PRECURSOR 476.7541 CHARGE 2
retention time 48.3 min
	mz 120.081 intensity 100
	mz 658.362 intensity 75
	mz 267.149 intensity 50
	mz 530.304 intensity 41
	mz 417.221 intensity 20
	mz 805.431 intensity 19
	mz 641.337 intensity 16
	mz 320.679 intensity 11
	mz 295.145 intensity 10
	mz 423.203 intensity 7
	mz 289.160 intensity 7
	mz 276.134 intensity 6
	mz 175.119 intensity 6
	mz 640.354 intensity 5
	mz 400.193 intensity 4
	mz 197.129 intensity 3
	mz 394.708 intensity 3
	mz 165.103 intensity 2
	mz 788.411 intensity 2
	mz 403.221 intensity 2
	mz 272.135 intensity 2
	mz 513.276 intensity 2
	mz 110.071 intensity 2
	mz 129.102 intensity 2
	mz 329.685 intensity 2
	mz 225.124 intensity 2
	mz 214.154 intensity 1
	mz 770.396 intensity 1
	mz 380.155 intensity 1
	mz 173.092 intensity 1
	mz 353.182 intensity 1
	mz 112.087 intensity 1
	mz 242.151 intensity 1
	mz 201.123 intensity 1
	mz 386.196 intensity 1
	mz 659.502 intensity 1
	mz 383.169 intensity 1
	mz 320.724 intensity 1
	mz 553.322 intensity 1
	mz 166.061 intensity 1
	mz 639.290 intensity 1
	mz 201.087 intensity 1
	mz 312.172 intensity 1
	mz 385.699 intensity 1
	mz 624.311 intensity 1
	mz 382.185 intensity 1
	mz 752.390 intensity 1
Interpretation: FFQIQNR, probability 99%
Calculated mass: 951.4926 Da | Precursor error: +1.0 ppm | Intensity explained: 89% | Measured neutral mass: 951.494 Da
Interpreted peaks:
immonium R-NH3	112.09
immonium F	120.08
y1	175.12
internal-QI-CO	214.15
internal-QI	242.15
a2	267.15
y2-NH3	272.14
internal-FQ	276.13
y2	289.16
b2	295.15
y5++	329.69
y6-NH3++	394.71
y3-NH3	400.19
y6++	403.22
y3	417.22
b3	423.20
y4-NH3	513.28
y4	530.30
y5-NH3	641.34
y5	658.36
y6-NH3	788.41
y6	805.43

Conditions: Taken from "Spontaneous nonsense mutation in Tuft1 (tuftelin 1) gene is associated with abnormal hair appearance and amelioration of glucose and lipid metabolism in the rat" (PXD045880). Organism of origin: Rattus norvegicus. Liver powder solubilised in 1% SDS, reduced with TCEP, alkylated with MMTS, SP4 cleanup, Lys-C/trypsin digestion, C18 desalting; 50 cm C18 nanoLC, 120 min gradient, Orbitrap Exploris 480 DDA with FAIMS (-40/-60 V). The proteins underwent trypsin digestion. Tandem mass spectra were obtained on Orbitrap Exploris 480 by means of HCD fragmentation.